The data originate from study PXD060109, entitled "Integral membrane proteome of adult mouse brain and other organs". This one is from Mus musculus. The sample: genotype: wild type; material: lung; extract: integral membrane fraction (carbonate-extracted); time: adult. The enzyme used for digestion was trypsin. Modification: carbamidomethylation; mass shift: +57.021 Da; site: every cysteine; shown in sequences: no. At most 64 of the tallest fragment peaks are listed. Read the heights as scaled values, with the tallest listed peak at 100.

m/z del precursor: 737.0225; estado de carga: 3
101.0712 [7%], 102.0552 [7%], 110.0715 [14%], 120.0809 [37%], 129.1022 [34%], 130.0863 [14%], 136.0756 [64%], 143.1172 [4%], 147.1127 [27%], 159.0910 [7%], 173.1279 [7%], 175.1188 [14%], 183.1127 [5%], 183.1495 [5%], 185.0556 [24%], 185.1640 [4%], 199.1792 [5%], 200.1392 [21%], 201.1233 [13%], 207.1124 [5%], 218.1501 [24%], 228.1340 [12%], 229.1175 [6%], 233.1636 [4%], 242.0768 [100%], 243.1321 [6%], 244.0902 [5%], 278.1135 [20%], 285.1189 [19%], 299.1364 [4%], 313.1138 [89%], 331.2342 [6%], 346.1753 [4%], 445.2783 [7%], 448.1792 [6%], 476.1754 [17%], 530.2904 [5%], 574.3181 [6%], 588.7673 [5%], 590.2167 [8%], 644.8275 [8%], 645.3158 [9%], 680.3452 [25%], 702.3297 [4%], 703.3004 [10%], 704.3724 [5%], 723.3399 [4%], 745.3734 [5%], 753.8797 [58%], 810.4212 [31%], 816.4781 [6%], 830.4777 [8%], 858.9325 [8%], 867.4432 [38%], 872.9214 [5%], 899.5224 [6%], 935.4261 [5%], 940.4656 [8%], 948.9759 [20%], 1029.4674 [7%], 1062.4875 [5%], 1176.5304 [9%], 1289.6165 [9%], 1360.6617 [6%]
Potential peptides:
1) SN(-17.03)GAYNIFANDRESIENLAK (70%)
2) other (30%)
Neutral mass: 2208.046 Da
Peak identities: 102.0552 imm(E); 120.0809 imm(F); 129.1022 y1-H2O; 130.0863 y1-NH3; 136.0756 imm(Y); 147.1127 y1; 185.0556 b2; 200.1392 y2-H2O; 201.1233 y2-NH3; 218.1501 y2; 228.1340 internal-NI; 242.0768 b3; 243.1321 internal-IE; 244.0902 internal-EN; 278.1135 internal-YN; 285.1189 a4; 313.1138 b4; 331.2342 y3; 445.2783 y4; 448.1792 a5; 476.1754 b5; 530.2904 y9^2+; 574.3181 y5; 590.2167 b6; 644.8275 y11^2+; 680.3452 y12^2+; 703.3004 b7; 745.3734 y13-NH3^2+; 753.8797 y13^2+; 810.4212 y14^2+; 858.9325 y15-NH3^2+; 867.4432 y15^2+; 940.4656 y16-NH3^2+; 948.9759 y16^2+